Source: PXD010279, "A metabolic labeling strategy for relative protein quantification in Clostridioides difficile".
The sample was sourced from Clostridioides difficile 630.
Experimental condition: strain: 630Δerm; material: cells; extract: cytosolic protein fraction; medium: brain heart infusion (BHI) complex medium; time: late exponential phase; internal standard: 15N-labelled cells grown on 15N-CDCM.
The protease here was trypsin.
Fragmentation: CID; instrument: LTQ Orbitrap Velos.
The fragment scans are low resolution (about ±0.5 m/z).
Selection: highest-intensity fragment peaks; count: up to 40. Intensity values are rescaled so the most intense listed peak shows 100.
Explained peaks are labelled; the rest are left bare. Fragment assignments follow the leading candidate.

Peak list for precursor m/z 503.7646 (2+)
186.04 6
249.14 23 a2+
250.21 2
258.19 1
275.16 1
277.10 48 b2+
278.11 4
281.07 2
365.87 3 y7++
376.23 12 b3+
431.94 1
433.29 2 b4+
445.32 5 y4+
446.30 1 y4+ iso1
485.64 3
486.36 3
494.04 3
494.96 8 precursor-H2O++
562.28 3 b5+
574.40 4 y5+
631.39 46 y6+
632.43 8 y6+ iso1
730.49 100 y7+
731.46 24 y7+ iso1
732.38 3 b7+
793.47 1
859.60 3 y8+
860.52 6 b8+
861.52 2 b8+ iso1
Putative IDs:
* FEVGEGIQK - high
Modifications: none | Chemical formula: C45H71N11O15 | Precursor mass error: +1.5 ppm | Bonds covered: 7 of 8 | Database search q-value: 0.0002 | From protein: Elongation factor Ts (tsf, Q185S9) | Residues: 281-289 | Organism: Clostridioides difficile | Neutral mass: 1005.515 Da | Stretches of unproven order: G6-I7